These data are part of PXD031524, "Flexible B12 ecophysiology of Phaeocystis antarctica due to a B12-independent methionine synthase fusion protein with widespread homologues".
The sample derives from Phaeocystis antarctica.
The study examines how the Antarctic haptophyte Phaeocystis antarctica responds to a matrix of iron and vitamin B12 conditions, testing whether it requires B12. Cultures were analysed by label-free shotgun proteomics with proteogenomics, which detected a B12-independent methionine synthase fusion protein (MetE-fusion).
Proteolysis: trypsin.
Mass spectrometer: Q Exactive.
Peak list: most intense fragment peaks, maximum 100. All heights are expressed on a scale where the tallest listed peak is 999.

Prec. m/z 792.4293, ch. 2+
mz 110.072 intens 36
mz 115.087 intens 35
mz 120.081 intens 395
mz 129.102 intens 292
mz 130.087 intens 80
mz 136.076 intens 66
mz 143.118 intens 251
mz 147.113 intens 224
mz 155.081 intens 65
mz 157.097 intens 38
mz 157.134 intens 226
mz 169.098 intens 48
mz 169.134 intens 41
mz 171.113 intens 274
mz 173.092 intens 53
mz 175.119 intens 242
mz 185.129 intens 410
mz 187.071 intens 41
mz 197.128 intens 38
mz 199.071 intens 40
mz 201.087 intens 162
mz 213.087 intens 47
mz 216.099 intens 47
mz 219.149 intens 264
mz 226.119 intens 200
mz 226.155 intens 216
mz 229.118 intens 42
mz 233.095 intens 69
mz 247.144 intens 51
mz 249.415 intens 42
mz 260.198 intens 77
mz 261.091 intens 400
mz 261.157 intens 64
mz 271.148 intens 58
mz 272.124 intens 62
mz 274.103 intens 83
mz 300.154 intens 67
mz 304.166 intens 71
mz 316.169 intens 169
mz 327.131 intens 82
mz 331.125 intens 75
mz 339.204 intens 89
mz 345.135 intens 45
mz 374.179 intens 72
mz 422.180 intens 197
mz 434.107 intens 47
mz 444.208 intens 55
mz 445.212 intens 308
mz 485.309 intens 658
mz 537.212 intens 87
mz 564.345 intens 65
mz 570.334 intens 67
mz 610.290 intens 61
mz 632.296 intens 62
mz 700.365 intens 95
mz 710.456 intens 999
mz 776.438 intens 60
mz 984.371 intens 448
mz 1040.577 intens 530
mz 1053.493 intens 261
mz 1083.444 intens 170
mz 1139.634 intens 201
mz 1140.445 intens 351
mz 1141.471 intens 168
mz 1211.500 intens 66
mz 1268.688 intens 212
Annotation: {"710.456": "y6", "485.309": "y4", "1040.577": "y9", "185.129": "b2", "261.091": "int. ME", "445.212": "b4", "129.102": "y1-H2O", "157.134": "a2", "147.113": "y1", "226.155": "int. PK", "1268.688": "y11", "1139.634": "y10", "226.119": "int. PQ", "316.169": "b3", "700.365": "y12(2+)", "339.204": "int. PQI", "130.087": "y1-NH3", "260.198": "y2", "331.125": "int. SQD", "233.095": "int. ME-CO", "444.208": "int. EVSQ", "213.087": "int. DP", "216.099": "int. SQ", "229.118": "int. EV"}
Candidates:
- ALMEVSQDPKPQIK (firm, 99%)
Modified residues: none | Order not fixed by the main ion series: A1-L2, S6-D8, P9-K10, P11-Q12